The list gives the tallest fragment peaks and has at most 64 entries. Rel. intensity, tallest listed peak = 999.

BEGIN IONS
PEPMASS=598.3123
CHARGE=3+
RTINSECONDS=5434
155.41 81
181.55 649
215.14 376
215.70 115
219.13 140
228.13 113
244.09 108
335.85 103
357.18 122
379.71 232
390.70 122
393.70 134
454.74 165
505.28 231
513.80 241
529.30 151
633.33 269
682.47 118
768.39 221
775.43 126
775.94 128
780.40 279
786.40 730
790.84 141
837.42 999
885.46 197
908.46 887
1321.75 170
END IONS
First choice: NEIKDSVVAGFQWATK
Assignment confidence: 99%
Modified residues: none
Molecular formula: C81H125N21O25
Mass error: -0.3 ppm
Specificity: one end was not made by the enzyme
Order not shown by the fragments: N1-E2, K4-V7, W13-K16
Annotated peaks: 228.13 = VAG internal, 244.09 = b2, 357.18 = b3, 390.70 = y6++, 393.70 = b7++, 454.74 = y8++, 505.28 = y4, 633.33 = y5, 768.39 = b7-H2O, 775.43 = y14++, 780.40 = y6, 786.40 = b7, 837.42 = y7, 885.46 = b8, 908.46 = y8

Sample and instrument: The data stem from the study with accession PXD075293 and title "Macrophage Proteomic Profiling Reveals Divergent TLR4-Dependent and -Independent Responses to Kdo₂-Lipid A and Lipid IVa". Species: Mus musculus. Digestion of the proteins employed trypsin. The peptide ions were fragmented by HCD; the mass spectrometer was LTQ Orbitrap Elite.